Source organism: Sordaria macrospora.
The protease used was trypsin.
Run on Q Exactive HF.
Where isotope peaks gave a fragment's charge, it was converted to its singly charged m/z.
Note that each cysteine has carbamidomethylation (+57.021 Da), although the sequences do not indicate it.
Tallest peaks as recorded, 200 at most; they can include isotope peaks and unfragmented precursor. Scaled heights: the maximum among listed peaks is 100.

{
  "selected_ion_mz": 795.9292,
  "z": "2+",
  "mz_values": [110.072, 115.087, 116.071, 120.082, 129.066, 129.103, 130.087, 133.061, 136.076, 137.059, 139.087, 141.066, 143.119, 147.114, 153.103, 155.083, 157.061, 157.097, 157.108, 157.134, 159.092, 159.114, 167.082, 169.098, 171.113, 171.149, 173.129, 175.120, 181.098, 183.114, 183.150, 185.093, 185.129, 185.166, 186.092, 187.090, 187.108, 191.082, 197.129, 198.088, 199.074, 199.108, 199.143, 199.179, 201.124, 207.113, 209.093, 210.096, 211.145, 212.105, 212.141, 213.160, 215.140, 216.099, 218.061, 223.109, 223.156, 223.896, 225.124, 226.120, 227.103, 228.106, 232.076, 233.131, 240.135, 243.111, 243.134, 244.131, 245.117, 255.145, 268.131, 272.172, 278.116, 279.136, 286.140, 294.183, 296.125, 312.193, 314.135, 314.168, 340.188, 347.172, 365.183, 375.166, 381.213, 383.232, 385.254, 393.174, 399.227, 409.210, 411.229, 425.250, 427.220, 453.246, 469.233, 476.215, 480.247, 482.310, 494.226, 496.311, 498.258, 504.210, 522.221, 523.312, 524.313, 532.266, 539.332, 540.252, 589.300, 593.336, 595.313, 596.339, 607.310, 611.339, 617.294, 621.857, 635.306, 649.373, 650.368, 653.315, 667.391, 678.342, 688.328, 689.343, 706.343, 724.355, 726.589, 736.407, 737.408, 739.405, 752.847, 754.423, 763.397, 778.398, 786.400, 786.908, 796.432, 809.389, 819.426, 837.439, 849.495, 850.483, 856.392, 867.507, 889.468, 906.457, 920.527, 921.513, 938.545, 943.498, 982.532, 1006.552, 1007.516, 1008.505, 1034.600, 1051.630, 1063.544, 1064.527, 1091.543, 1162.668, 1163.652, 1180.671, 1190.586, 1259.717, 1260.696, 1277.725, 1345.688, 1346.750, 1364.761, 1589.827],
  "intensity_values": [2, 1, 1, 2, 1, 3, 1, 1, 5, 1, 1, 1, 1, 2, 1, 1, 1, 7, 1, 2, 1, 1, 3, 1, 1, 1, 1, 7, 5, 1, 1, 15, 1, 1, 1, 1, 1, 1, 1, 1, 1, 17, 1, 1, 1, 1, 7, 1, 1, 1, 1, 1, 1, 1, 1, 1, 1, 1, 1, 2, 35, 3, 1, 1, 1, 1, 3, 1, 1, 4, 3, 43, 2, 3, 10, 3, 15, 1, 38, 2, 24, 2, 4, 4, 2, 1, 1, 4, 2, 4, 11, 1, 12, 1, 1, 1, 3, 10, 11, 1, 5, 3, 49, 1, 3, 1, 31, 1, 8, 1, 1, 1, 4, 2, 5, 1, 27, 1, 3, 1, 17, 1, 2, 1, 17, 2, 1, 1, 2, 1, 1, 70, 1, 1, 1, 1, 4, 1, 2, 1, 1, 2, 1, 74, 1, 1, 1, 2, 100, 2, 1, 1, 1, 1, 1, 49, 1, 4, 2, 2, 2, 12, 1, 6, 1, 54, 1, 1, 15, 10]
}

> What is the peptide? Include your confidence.
EPSPELALSQGPIPR
Posterior probability: 0.99

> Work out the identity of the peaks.
938.545 y9, 867.507 y8, 754.423 y7, 1277.725 y12, 1051.630 y10, 522.221 b5-H2O, 272.172 y2, 314.135 b3, 227.103 b2, 539.332 y5, 635.306 b6-H2O, 340.188 PEL internal, 667.391 y6, 199.108 a2, 706.343 b7-H2O, 296.125 b3-H2O, 1364.761 y13, 185.093 PS internal, 1180.671 y11, 427.220 SPEL internal, 286.140 a3, 482.310 y4, 209.093 b2-H2O, 175.120 y1, 157.097 PS-CO internal, 1259.717 y12-H2O, 255.145 y2-NH3, 393.174 b4-H2O, 167.082 PS-H2O internal, 524.313 PELAL internal, 650.368 y6-NH3, 228.106 b2 isotope, 243.134 EL internal, 1162.668 y11-H2O, 611.339 PELALS internal, 1091.543 b11-H2O, 921.513 y9-NH3, 724.355 b7, 1163.652 y11-NH3, 850.483 y8-NH3, 819.426 b8-H2O, 157.134 LA-CO internal, 185.129 LA internal, 385.254 y3, 920.527 y9-H2O, 653.315 b6, 216.099 SQ internal, 595.313 PSPELA internal, 201.124 LS internal, 1346.750 y13-H2O, 849.495 y8-H2O, 173.129 LS-CO internal, 215.140 EL-CO internal, 1034.600 y10-NH3, 837.439 b8, 183.150 PI-CO internal, 736.407 y7-H2O, 425.250 y8-H2O^2+, 155.083 GP internal, 906.457 b9-H2O, 210.096 b2-H2O isotope, 183.114 LS-H2O internal, 1260.696 y12-NH3, 211.145 PI internal, 198.088 SQ-H2O internal, 225.124 EL-H2O internal, 157.108 y1-H2O

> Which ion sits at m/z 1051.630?
m/z 1051.630 is assigned as y10, that is, the last 10 residues (LALSQGPIPR), charge 1+.

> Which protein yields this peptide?
EDE1 protein (SMACR_08160, A0A8S8ZCT8), residues 92 to 106.

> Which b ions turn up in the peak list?
b2, b3, b6, b7 and b8.

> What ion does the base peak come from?
Peak m/z 938.545 -> y9: the last 9 residues (ALSQGPIPR), charge 1+.